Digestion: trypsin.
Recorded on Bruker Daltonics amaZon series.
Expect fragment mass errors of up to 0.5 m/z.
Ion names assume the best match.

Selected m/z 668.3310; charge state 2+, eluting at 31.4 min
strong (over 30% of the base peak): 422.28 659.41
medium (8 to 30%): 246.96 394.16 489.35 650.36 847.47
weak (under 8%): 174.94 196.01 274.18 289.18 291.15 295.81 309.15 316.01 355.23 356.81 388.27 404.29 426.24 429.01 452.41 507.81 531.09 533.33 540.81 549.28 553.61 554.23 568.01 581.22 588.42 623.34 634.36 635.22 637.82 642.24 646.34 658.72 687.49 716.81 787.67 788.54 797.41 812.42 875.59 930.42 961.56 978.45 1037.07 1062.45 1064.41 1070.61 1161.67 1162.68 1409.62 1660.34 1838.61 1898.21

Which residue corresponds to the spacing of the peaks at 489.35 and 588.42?
The gap amounts to 99.07; the matching residue is valine (V) at residue mass 99.07.

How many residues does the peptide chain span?
It has 13 residues.

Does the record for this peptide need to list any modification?
No, none to report.

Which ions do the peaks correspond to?
y2	274.18
y3	388.27
y7^2	394.16
y4	489.35
y10-18^2	507.81
b6	549.28
y5	588.42
b9	847.47
b10-18	930.42
y9	961.56
b11	1062.45

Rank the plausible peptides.
- SSEASSQAVTNVR - firm

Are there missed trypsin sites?
None were missed.

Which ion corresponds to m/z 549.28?
The peak at m/z 549.28 is the ion b6, which here means the first 6 residues (SSEASS), charge 1+.